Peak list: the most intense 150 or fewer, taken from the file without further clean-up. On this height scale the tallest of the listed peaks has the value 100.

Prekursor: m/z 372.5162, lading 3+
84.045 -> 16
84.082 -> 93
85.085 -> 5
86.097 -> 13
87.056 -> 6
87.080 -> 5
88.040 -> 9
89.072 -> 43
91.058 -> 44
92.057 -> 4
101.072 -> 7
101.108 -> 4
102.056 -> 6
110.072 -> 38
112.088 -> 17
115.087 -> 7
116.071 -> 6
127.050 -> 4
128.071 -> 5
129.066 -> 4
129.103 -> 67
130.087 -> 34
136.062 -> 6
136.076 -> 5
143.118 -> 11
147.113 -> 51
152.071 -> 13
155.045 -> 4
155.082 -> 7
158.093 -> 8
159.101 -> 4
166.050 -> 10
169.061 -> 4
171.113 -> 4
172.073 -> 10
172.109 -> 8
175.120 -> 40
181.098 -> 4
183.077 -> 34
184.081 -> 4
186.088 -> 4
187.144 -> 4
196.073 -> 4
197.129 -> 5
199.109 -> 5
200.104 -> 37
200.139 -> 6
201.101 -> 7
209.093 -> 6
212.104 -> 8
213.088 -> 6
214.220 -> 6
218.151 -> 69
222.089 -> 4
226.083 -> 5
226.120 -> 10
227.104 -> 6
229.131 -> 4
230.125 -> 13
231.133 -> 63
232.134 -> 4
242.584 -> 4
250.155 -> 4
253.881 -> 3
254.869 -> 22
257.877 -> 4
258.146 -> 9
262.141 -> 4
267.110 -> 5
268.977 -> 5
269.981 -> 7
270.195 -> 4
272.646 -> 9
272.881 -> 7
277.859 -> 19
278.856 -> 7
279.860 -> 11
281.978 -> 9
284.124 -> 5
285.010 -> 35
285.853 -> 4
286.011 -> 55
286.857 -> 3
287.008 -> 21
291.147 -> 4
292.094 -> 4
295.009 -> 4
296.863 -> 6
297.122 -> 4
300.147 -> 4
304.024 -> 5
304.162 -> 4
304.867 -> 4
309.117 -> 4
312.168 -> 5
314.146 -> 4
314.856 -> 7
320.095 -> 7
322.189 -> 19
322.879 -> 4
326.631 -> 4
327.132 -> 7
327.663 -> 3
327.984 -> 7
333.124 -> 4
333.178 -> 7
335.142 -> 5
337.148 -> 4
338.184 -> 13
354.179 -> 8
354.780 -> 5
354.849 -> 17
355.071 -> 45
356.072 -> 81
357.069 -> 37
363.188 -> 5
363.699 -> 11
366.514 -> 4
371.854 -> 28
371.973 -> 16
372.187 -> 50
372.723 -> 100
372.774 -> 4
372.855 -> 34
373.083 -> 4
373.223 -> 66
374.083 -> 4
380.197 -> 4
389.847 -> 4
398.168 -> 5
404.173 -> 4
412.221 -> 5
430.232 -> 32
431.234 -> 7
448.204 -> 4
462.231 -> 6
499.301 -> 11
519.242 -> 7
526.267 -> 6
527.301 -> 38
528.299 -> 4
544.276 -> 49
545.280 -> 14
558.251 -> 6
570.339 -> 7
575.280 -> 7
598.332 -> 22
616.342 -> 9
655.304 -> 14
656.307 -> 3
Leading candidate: HEIHHTGER
How sure: fairly confident
Modifications: none
Chemical formula: C46H70N18O15
Error: -0.0 ppm
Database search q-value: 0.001
Protein: Transcriptional regulator Kaiso (ZBTB33, Q86T24)
Position in protein: 540-548
Protein's organism: Homo sapiens
Order taken from the database: H1-E2
Explained peaks:
* 175.120 = y1
* 304.162 = y2
* 181.098 = y3^2
* 462.231 = y4
* 300.147 = y5^2
* 267.110 = b2
* 380.197 = b3
* 327.663 = b5^2
* 158.093 = y1-NH3
* 291.147 = y5-H2O^2
* 366.514 = precursor-H2O^3
* 84.045 = imm. E-H2O
* 86.097 = imm. L/I
* 102.056 = imm. E
* 110.072 = imm. H
* 112.088 = imm. R-NH3

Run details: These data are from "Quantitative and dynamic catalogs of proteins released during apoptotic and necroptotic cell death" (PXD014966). Sample source (organism): Homo sapiens. Conditions of this sample: time: 7 h; method: label-free. Proteolysis: trypsin. Precursor fragmentation: HCD.